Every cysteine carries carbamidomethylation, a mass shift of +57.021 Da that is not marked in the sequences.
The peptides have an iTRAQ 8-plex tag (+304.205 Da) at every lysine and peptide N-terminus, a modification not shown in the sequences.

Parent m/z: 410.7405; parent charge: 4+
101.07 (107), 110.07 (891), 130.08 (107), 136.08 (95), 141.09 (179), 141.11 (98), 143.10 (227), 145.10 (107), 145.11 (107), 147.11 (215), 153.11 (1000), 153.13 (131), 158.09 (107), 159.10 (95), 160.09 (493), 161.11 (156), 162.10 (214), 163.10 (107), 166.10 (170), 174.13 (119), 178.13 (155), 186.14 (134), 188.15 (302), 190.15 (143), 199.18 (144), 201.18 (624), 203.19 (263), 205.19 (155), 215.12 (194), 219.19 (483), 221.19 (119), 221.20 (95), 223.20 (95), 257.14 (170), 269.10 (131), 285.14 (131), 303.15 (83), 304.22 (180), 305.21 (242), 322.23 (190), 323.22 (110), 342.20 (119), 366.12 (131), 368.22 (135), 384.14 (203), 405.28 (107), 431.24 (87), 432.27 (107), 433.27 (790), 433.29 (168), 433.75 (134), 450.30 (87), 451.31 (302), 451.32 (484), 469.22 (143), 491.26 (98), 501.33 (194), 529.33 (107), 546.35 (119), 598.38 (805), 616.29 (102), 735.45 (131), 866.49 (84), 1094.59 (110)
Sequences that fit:
1) QLLDMHFK	very high
PTMs: only the fixed ones | Calculated monoisotopic mass: 1638.9377 Da | Mass error: -2.9 ppm | Explained intensity: 32% | Protein match: Transcriptional repressor CTCF (Ctcf, Q61164) | Position in protein: 536-543 | Taxon: Mus musculus | Neutral mass: 1638.933 Da
Peak annotations: imm H = 110.07, intact tag = 305.21, int. LLD = 342.20, y3 2+ = 368.22, a1 = 405.28, b1 = 433.27, y4 2+ = 433.75, y1 = 451.32, y5 2+ = 491.26, b2-NH3 = 529.33, b2 = 546.35, y2 = 598.38, y3 = 735.45, y4 = 866.49, y6 = 1094.59

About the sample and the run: The biological source of the sample is Mus musculus. Protein digestion was performed with trypsin. MS used: TripleTOF 5600.